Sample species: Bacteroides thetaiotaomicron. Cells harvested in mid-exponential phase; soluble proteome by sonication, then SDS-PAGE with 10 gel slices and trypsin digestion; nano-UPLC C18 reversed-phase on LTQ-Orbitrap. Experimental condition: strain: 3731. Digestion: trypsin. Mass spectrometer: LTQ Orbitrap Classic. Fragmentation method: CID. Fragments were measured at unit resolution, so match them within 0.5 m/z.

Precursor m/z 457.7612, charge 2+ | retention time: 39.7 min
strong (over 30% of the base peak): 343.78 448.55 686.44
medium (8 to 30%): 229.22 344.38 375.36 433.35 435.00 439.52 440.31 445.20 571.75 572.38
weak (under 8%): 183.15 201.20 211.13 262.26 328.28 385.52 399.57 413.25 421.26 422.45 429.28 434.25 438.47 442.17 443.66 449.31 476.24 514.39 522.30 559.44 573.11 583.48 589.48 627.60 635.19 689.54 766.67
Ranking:
- EVPLTLDK - 0.99
Mods: none | Molecular formula: C41H71N9O14 | Monoisotopic mass: 913.5120 Da | Precursor error: -4.6 ppm | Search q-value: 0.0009
Peak labels: 343.78 [y6²⁺] | 448.55 [precursor-H2O²⁺] | 686.44 [y6] | 439.52 [b4] | 229.22 [b2] | 572.38 [y5-NH3] | 375.36 [y3] | 476.24 [y4] | 522.30 [b5-H2O] | 421.26 [b4-H2O] | 201.20 [a2] | 211.13 [b2-H2O] | 262.26 [y2] | 589.48 [y5]